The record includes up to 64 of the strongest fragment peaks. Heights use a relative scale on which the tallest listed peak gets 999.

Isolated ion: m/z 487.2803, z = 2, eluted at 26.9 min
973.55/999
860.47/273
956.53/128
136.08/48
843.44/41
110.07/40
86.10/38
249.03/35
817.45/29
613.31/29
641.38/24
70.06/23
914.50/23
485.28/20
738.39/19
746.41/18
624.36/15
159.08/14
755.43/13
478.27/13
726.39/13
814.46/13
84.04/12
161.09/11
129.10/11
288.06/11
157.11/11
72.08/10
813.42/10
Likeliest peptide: RASAVRNSL, 0.85
Bond coverage: 5 of 8 | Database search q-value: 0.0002 | Precursor neutral mass: 972.546 Da
Annotation:
72.08 → imm. V
86.10 → imm. L/I
478.27 → p-H2O++
485.28 → b_5
624.36 → b_6-NH3
641.38 → b_6
746.41 → y_7
755.43 → b_7
817.45 → y_8
973.55 → p

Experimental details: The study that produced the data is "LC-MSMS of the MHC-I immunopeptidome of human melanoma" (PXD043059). Sample source (organism): Homo sapiens. The sample: extract: MHC class I immunoprecipitated peptides. Digestion protocol: none (no protease). Acquired on orbitrap.